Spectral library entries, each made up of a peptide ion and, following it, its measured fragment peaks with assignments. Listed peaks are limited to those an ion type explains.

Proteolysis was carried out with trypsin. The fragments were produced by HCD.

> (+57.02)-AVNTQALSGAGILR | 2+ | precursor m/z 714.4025
200.1385=100.0 "a2+"
101.0705=82.4 "a1+"
228.1334=31.0 "b2+"
673.3993=27.1 "y7+"
175.1184=24.9 "y1+"
857.5207=24.4 "y9+"
786.4788=20.9 "y8+"
216.0967=14.4 "SGA internal"
586.3693=13.7 "y6+"
1200.6648=12.7 "y12+"
1086.6101=11.8 "y11+"
129.0654=11.6 "b1+"
258.1432=11.4 "LSG internal"
1027.5320=10.9 "b11+"
985.5640=10.1 "y10+"
458.3036=8.1 "y4+"
158.0919=7.9 "y1-NH3+"
Confidence: highly likely, 85%